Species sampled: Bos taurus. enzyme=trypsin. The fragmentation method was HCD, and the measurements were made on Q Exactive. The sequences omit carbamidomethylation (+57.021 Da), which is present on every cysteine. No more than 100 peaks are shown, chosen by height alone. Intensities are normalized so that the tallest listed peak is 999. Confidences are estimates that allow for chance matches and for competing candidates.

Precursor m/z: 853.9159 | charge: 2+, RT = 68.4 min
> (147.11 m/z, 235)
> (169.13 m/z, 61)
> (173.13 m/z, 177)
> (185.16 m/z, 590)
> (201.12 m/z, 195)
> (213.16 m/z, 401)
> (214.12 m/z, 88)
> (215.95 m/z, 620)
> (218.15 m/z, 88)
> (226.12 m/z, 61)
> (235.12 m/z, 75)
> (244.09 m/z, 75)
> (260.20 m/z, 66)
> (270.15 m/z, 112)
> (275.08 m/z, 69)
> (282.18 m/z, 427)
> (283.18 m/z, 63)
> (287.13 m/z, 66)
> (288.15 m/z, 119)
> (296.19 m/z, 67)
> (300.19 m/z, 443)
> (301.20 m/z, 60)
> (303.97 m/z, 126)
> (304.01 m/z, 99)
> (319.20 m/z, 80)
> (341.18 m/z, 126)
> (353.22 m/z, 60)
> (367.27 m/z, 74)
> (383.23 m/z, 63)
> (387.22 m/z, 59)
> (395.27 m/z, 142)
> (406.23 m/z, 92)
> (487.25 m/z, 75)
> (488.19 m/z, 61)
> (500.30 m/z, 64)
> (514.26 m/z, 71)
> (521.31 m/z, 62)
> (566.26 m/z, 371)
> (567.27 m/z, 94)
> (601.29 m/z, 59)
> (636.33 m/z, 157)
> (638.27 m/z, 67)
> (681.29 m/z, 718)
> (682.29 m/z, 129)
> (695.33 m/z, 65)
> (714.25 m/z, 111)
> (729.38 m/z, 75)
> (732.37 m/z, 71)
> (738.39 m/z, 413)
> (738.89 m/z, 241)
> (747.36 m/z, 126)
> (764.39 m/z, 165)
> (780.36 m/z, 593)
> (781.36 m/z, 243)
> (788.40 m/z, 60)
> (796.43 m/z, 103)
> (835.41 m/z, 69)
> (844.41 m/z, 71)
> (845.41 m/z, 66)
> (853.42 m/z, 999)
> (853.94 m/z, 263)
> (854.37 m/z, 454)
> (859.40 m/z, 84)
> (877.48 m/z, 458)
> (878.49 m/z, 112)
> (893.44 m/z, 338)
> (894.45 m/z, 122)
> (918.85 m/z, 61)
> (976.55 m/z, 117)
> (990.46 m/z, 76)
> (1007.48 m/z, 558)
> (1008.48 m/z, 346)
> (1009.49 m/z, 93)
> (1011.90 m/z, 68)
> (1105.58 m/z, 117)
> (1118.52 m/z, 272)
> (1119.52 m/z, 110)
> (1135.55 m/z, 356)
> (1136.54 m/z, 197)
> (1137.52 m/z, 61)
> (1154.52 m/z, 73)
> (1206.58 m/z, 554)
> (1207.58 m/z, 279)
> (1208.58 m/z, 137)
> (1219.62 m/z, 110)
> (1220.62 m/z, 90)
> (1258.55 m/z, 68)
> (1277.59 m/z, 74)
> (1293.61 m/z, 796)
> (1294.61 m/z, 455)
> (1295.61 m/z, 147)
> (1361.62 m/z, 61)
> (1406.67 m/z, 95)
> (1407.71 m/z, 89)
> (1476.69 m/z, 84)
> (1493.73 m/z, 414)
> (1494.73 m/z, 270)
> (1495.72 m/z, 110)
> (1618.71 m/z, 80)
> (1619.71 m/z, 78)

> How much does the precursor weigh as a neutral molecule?
Result 1705.817 Da; calc: (m/z − 1.00728) × 2.

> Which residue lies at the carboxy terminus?
K, that is, lysine.

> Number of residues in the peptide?
Its length is 14 residues.

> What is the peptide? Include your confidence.
VNNCNEVLQDNFLK
Reliability: confident, 99%

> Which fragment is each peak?
877.48: y7
1493.73: y12
1494.73: y12 iso1
147.11: y1
764.39: y6
636.33: y5
747.36: y12²⁺
976.55: y8
1105.58: y9
714.25: b6-NH3
1219.62: y10
1495.72: y12 iso2
1220.62: y10 iso1
214.12: b2
1476.69: y12-NH3
845.41: parent-NH3²⁺
260.20: y2
521.31: y4
488.19: b4

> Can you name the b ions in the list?
b2 and b4.

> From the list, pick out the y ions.
y1, y2, y4, y5, y6, y7, y8, y9, y10 and y12.